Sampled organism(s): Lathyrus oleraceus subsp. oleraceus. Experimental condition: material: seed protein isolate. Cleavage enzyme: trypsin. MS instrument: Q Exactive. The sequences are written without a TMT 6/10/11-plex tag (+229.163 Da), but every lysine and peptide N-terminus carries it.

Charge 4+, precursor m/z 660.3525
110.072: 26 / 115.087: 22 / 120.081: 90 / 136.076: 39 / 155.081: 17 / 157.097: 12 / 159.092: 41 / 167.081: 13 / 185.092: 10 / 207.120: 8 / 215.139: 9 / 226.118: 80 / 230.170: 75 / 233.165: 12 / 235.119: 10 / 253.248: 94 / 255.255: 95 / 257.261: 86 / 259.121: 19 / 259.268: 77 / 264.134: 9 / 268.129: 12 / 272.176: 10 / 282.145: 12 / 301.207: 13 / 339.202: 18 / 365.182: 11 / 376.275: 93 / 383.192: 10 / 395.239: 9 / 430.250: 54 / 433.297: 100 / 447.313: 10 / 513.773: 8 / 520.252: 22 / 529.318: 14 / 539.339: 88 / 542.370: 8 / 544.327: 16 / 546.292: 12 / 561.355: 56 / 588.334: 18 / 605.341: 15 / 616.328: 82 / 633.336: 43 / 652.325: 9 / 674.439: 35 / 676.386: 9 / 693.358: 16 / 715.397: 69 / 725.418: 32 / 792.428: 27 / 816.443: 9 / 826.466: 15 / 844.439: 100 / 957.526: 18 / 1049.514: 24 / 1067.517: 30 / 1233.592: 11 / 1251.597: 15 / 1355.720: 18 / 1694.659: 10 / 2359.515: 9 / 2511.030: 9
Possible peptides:
1) AEWVELTPGAPPSTFTWYK, probability 0.99
Mods: only the fixed ones; Formula: C121[13C]8H186N24[15N]2O33; Calculated monoisotopic mass: 2637.3885 Da; Error: -2.9 ppm; Explained intensity: 47%; Bonds covered: 11 of 18; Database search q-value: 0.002; Protein: Beta-galactosidase (KIW84_071897, A0A9D4VLY0); Protein positions: 643-661; Cleavage: one end was not made by the enzyme
Peak annotations:
| m/z | ion |
|---|---|
| 120.08 | immonium F |
| 136.08 | immonium Y |
| 159.09 | immonium W |
| 226.12 | int. PGA |
| 230.17 | whole tag |
| 264.13 | int. PPS-H2O |
| 282.15 | int. PPS |
| 301.21 | b1 |
| 376.28 | y1 |
| 383.19 | int. PPST |
| 430.25 | b2 |
| 539.34 | y2 |
| 588.33 | a3 |
| 616.33 | b3 |
| 715.40 | b4 |
| 725.42 | y3 |
| 816.44 | a5 |
| 826.47 | y4 |
| 844.44 | b5 |
| 957.53 | b6 |
| 1355.72 | y9 |